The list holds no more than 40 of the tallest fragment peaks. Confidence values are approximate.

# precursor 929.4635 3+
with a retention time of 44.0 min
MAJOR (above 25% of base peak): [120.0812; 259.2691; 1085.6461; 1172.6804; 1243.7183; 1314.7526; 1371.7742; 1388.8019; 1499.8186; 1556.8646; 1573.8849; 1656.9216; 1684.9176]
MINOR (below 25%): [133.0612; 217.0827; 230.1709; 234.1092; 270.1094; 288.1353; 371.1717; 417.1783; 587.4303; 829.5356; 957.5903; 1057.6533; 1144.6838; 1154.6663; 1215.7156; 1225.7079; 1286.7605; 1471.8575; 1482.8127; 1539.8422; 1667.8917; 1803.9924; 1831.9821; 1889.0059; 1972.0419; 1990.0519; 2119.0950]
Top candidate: [TMT6plex]-K[TMT6plex]QNQQSAAGQGQFGTEFASETN - confident
Mods: a TMT 6/10/11-plex tag on the N-terminus and a TMT 6/10/11-plex tag on K1 | Theoretical neutral mass: 2785.3673 Da | Mass error: +0.5 ppm | Intensity explained: 77% | Bonds covered: 16 of 21 | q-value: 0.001 | Specificity: one end was not made by the enzyme | Order not fixed by the main ion series: Q2-N3, Q10-G11, F17-E20
Matched peaks: 120.0812 (Imm-F), 133.0612 (y1), 217.0827 (y2-17), 230.1709 (whole tag), 234.1092 (y2), 587.4303 (b1), 829.5356 (b3), 957.5903 (b4), 1057.6533 (a5), 1085.6461 (b5), 1144.6838 (a6), 1154.6663 (b6-18), 1172.6804 (b6), 1215.7156 (a7), 1225.7079 (b7-18), 1243.7183 (b7), 1286.7605 (a8), 1314.7526 (b8), 1371.7742 (b9), 1482.8127 (b10-17), 1539.8422 (b11-17), 1556.8646 (b11), 1656.9216 (a12), 1667.8917 (b12-17), 1684.9176 (b12), 1803.9924 (a13), 1831.9821 (b13), 1889.0059 (b14), 1972.0419 (b15-18), 1990.0519 (b15), 2119.0950 (b16)

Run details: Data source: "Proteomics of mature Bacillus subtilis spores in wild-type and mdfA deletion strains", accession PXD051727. The sample analysed here came from Bacillus subtilis PY79. Sample conditions: strain: PY79; material: mature spores; extract: high pH reversed-phase peptide fraction; fraction: 4. Proteolysis: trypsin. Note that the instrument was Orbitrap Fusion.